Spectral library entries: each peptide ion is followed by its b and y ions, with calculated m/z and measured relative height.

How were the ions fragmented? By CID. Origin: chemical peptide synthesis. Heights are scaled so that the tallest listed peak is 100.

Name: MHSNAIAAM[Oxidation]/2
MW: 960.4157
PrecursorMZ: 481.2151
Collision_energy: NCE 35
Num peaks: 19
166.0532 48 y1
237.0903 39 y2
269.1067 2 b2
308.1275 75 y3
327.6550 1 b6++
356.1387 1 b3
363.1736 2 b7++
398.6922 5 b8++
415.6949 1 y8++
421.2115 13 y4
470.1816 2 b4
492.2487 1 y5
541.2188 12 b5
606.2916 1 y6
654.3028 100 b6
693.3236 2 y7
725.3399 56 b7
796.3770 73 b8
830.3825 1 y8

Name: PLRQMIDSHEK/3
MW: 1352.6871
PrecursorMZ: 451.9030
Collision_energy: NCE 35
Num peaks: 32
138.5813 1 y2++
147.1128 4 y1
184.1263 2 b3++
207.1108 1 y3++
211.1441 3 b2
248.1555 8 b4++
250.6268 11 y4++
276.1554 89 y2
308.1403 8 y5++
313.6758 41 b5++
364.6823 9 y6++
367.2452 6 b3
370.2178 30 b6++
413.2143 8 y3
427.7313 36 b7++
471.2473 2 b8++
494.2318 1 y8++
495.3038 8 b4
500.2463 37 y4
539.7767 18 b9++
572.2824 52 y9++
604.2980 64 b10++
615.2733 100 y5
626.3443 45 b5
628.8244 58 y10++
728.3574 22 y6
739.4283 7 b6
854.4553 10 b7
859.3978 2 y7
941.4873 5 b8
987.4564 1 y8
1078.5463 1 b9

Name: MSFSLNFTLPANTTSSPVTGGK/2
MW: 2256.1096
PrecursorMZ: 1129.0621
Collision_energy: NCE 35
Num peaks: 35
362.2034 1 y4
366.1482 1 b3
453.1802 1 b4
461.2718 1 y5
558.3246 5 y6
560.2856 1 y12++
566.2643 1 b5
645.3566 3 y7
665.3541 1 y14++
680.3073 1 b6
732.3887 2 y8
789.4121 1 y16++
827.3756 2 b7
833.4363 2 y9
846.4336 1 y17++
902.9756 1 y18++
928.4233 1 b8
934.4840 3 y10
946.4916 1 y19++
1041.5073 10 b9
1048.5270 5 y11
1063.5419 1 y21++
1209.5973 1 b11
1216.6168 100 y13
1323.6401 1 b12
1329.7009 13 y14
1424.6879 1 b13
1430.7485 10 y15
1577.8170 5 y16
1612.7676 1 b15
1699.7996 1 b16
1804.9440 1 y18
1891.9760 1 y19
1895.9208 1 b18
1996.9685 1 b19